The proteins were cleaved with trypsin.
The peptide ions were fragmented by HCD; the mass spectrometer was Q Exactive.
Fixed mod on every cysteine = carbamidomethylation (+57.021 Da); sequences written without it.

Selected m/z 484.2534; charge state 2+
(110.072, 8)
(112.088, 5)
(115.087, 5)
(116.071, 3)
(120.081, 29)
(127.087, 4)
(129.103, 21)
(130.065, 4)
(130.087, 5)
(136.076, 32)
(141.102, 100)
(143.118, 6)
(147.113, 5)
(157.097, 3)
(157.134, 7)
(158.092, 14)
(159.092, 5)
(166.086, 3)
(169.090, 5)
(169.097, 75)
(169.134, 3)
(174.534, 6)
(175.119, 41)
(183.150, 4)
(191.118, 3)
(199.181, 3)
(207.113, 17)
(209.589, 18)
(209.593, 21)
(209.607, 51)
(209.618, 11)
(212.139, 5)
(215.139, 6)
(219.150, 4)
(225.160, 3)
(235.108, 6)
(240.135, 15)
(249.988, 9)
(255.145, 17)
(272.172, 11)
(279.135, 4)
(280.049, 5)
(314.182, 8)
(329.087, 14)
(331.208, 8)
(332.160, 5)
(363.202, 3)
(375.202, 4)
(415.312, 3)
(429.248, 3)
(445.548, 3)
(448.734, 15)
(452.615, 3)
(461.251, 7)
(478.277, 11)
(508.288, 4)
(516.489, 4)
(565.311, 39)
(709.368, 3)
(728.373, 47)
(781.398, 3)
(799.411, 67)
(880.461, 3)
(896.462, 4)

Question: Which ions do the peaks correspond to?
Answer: 175.119 y1 +R, 331.208 y3 +GV, 478.277 y4 +F, 565.311 y5 +S, 728.373 y6 +Y, 799.411 y7 +A, 896.462 y8 +P, 448.734 y8++, 169.097 b2 +AP, 240.135 b3 +A, 158.092 y1-NH3, 314.182 y3-NH3, 461.251 y4-NH3, 781.398 y7-H2O, 141.102 a2, 212.139 a3, 129.103 int GV-CO, 157.097 int GV, 207.113 int AY-CO, 235.108 int AY, 332.160 int PAY, 112.088 immonium R-NH3, 120.081 immonium F, 136.076 immonium Y

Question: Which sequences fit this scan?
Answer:
- APAYSFGVR: very strong

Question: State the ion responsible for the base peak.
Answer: m/z 141.102: a2, the first 2 residues (AP), charge 1+, minus CO.

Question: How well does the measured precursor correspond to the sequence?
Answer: Referenced to the computed m/z of 484.2534, the error is -0.1 ppm.

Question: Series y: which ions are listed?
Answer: y1, y3, y4, y5, y6, y7 and y8.